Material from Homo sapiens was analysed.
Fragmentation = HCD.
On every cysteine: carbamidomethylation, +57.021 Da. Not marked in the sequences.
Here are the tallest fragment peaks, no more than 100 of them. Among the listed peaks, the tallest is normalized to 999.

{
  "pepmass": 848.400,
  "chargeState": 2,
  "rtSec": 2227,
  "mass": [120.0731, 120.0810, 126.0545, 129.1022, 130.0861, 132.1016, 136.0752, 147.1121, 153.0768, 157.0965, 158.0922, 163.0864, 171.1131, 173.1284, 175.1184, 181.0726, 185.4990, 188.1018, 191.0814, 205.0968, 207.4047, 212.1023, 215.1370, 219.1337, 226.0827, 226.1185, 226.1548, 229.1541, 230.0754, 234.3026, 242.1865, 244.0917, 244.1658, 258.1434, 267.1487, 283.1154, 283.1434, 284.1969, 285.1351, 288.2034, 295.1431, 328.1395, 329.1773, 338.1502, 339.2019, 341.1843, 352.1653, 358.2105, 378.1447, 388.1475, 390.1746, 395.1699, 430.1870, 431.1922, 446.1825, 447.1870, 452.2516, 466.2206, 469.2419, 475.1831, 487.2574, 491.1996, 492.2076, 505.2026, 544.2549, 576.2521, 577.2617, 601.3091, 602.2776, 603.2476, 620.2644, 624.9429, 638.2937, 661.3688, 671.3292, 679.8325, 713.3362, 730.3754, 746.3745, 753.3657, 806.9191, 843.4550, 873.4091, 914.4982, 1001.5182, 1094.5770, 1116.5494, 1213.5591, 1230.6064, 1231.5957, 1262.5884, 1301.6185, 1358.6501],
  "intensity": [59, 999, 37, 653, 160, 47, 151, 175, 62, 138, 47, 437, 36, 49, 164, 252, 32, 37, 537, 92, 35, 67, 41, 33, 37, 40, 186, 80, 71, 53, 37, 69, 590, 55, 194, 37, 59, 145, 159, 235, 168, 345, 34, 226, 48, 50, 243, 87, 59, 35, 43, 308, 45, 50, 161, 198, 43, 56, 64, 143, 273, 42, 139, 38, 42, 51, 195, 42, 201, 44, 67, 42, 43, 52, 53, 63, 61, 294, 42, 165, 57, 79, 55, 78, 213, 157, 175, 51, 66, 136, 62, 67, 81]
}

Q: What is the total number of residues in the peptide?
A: Residue count: 15.

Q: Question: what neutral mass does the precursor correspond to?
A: A neutral mass of 1694.785 Da follows from (m/z − 1.00728) × 2.

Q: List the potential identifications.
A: (+43.01)-FFGANDSALKDENPK (very high, 99%)

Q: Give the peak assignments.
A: 120.0810 immonium F; 129.1022 y1-H2O; 130.0861 y1-NH3; 147.1121 y1; 163.0864 a1; 191.0814 b1; 205.0968 int(FG); 212.1023 int(NP); 226.0827 int(EN-H2O); 226.1548 y2-H2O; 230.0754 int(ND); 242.1865 int(LK); 244.0917 int(EN); 244.1658 y2; 338.1502 b2; 341.1843 y3-NH3; 358.2105 y3; 388.1475 int(ANDS); 390.1746 int(FGAN); 395.1699 b3; 469.2419 y4-H2O; 487.2574 y4; 602.2776 y5; 671.3292 y13-NH3++; 679.8325 y13++; 713.3362 y6-NH3; 730.3754 y6; 753.3657 y14++; 843.4550 y7; 914.4982 y8; 1001.5182 y9; 1116.5494 y10; 1213.5591 y11-NH3; 1230.6064 y11; 1301.6185 y12; 1358.6501 y13